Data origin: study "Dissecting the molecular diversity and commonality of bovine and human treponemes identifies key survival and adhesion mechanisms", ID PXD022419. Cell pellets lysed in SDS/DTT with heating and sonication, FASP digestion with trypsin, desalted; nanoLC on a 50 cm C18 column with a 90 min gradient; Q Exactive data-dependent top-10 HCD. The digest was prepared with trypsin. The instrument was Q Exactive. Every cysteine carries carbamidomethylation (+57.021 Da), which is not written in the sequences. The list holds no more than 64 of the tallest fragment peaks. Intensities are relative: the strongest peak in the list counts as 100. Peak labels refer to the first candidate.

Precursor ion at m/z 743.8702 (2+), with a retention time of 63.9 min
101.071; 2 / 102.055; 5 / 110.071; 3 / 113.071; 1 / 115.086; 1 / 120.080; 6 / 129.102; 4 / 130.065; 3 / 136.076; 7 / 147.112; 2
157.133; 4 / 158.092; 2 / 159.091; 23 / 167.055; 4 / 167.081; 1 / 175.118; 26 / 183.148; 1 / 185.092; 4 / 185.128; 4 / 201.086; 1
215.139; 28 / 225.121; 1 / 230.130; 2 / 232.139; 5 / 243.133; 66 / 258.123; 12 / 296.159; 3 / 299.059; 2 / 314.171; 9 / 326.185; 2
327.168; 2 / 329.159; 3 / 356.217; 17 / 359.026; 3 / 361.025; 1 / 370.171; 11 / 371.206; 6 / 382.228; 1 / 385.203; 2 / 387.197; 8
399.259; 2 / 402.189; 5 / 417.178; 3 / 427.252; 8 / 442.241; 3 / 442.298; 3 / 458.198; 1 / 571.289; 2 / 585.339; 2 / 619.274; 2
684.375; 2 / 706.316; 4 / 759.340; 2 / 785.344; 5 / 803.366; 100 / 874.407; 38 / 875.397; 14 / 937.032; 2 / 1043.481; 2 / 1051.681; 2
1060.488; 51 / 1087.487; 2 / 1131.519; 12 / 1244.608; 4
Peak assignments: {"175.118": "y1", "387.197": "y3", "706.316": "y6", "803.366": "y7", "402.189": "y7++", "874.407": "y8", "1060.488": "y9", "1131.519": "y10", "1244.608": "y11", "243.133": "b2", "356.217": "b3", "427.252": "b4", "684.375": "b6", "158.092": "y1-NH3", "370.171": "y3-NH3", "225.121": "b2-H2O", "215.139": "a2", "399.259": "a4", "157.133": "LA-CO internal", "167.081": "PS-H2O internal", "185.092": "PS internal", "185.128": "LA internal", "230.130": "AW-CO internal", "258.123": "AW internal", "296.159": "ELA-H2O internal", "314.171": "ELA internal", "329.159": "AWA internal", "371.206": "LAW internal", "417.178": "PSMT internal", "442.241": "LAWA internal", "102.055": "imm E", "159.091": "imm W"}
Best match: LELAWAPSMTPDR
Confidence in the match: near certain
Other possibilities: nothing close
Precursor error: -1.9 ppm | Explained intensity: 83% | Cleavages seen: 8 of 12 | Protein: Autotransporter domain-containing protein (HMPREF9195_01204, A0AA87NRW3) | Observed mass: 1485.726 Da | Residues the ladder does not order: L1-E2, S8-T10, P11-D12